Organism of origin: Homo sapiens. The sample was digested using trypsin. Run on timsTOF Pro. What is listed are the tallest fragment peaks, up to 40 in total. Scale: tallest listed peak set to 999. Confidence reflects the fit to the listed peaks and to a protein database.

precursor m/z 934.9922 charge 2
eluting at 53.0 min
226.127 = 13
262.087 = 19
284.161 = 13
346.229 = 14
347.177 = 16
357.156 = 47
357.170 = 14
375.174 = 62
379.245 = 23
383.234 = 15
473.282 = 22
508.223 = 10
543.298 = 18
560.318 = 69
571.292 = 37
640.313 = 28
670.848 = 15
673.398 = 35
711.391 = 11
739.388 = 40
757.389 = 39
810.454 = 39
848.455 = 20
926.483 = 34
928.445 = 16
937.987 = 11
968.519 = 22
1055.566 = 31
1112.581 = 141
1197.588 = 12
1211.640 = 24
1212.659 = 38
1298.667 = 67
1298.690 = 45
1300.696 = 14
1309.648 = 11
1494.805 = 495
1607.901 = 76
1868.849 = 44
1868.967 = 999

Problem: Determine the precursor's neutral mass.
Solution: 1867.970 Da [(m/z − 1.00728) × 2].

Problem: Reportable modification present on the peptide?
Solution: Yep: propionamide on C1.

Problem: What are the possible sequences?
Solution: C(pam)SLPVSVGSSAHLSQGLR
Assignment confidence: 99%

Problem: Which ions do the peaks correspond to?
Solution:
mz,ion
1868.967,p+
1494.805,y15+
1112.581,y11+
1607.901,y16+
560.318,y5+
375.174,b3+
357.156,b3-H2O+
1298.690,y13+
739.388,b7-H2O+
810.454,y7+
757.389,b7+
571.292,b5+
673.398,y6+
926.483,p-NH3++
1055.566,y10+
640.313,b6-H2O+
1211.640,y12+
968.519,y9+
473.282,y4+
262.087,b2+
543.298,y5-NH3+
347.177,a3+
284.161,PVS internal
1309.648,b13+

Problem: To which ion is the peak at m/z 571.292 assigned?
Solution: The peak at m/z 571.292 is assigned to b5+, which represents the first 5 residues (CSLPV), charge 1+.

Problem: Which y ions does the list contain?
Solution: y4, y5, y6, y7, y9, y10, y11, y12, y13, y15 and y16.

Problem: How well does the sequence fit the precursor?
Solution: The calculated m/z equals 934.9860; accordingly, the error equals +6.6 ppm.